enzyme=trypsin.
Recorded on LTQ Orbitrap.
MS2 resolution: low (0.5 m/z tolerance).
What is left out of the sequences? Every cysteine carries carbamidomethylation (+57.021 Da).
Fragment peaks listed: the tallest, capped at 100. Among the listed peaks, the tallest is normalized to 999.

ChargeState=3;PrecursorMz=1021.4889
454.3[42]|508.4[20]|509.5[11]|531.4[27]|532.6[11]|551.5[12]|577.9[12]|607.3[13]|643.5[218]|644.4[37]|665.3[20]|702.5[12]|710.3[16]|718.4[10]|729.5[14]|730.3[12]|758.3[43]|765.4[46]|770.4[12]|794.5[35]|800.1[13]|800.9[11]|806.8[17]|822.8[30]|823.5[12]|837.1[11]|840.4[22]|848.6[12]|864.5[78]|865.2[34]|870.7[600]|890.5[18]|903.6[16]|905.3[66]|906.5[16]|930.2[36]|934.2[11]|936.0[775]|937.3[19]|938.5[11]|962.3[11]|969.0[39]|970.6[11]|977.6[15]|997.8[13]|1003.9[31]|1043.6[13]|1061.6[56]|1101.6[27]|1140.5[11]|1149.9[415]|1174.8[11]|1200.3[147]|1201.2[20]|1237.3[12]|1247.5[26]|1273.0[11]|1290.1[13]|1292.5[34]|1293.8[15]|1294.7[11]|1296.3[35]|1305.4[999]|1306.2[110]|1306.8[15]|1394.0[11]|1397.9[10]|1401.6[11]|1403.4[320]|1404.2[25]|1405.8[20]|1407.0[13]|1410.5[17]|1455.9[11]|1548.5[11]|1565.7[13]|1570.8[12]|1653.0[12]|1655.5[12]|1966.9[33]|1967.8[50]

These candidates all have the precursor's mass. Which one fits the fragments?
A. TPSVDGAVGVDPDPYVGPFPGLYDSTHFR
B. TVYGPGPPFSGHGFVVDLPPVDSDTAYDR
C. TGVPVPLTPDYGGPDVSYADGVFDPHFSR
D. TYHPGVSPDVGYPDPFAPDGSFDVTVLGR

Result: C, TGVPVPLTPDYGGPDVSYADGVFDPHFSR. Series b and y, matched ions: 3 for A, 6 for B, 21 for C and 3 for D.

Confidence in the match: 99%
Fragment matches: 643.5 y5, 758.3 y6, 905.3 y7, 1061.6 y9, 531.4 y9++, 1247.5 y11, 1149.9 y21++, 1200.3 y22++, 1305.4 y24++, 870.7 y24+++, 1403.4 y26++, 936.0 y26+++, 969.0 y27+++, 454.3 b5, 765.4 b8, 1296.3 y24-H2O++, 644.4 y5 M+1, 906.5 y7 M+1